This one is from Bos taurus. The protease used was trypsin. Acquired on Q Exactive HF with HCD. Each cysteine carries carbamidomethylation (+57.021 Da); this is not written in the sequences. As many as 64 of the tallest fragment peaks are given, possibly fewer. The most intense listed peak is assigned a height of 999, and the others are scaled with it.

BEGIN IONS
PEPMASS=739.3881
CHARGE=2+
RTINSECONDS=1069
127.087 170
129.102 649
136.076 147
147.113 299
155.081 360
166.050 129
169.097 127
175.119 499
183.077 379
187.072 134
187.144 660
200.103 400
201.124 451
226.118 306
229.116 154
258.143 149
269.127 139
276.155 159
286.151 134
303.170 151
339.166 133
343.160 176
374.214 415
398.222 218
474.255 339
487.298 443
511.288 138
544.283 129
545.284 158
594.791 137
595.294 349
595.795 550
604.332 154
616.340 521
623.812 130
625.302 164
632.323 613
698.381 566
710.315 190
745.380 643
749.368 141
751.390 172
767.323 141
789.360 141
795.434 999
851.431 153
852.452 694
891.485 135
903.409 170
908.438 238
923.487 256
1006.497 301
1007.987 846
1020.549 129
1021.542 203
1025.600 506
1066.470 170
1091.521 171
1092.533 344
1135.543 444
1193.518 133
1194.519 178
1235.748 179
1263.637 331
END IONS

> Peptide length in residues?
Residues: 13.

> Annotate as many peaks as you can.
147.113 y1, 276.155 y2, 604.332 y5, 891.485 y8, 1006.497 y9, 1135.543 y10, 1263.637 y11, 632.323 y11++, 129.102 y1-H2O, 258.143 y2-H2O, 623.812 y11-NH3++, 187.144 a2

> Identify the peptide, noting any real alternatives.
TIKEDSSLSLQEK
Certainty: almost certain
Other contenders: none in contention
Further peaks fit a co-eluting peptide: DINAYNGEEPTEK/2 at m/z 740.33, with 229.116 b2, 343.160 b3, 474.255 y4, 789.360 y7, 903.409 y8, 1066.470 y9